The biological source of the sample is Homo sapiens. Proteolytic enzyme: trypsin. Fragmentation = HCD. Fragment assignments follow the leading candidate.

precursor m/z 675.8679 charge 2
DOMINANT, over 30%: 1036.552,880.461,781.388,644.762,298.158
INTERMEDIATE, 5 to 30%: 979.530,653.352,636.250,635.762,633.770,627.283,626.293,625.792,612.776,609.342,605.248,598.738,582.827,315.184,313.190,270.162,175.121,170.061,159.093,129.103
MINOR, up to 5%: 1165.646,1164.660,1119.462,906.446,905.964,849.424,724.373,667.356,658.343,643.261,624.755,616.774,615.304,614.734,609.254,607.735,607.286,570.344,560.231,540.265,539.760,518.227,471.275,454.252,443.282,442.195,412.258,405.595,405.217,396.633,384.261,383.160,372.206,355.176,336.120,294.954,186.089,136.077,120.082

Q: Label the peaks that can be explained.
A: 175.121 is y1 +R | 609.342 is y5 | 724.373 is y6 +D | 781.388 is y7 +G | 880.461 is y8 +V | 979.530 is y9 +V | 1036.552 is y10 +G | 582.827 is y11 2+ +K | 315.184 is b2 +WK | 372.206 is b3 +G | 471.275 is b4 +V | 570.344 is b5 +V | 298.158 is b2-NH3 | 355.176 is b3-NH3 | 454.252 is b4-NH3 | 443.282 is a4 | 667.356 is precursor-NH3 2+ | 313.190 is internal-GVVG | 384.261 is internal-KGVV | 136.077 is imm Y | 159.093 is imm W

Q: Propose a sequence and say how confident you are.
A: {"WKGVVGDSAYLR": 0.99}

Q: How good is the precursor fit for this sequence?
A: Expected m/z 675.8619; deviation +8.9 ppm.

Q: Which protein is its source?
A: Galactoside alpha-(1,2)-fucosyltransferase 1 (FUT1, P19526), residues 232 to 243.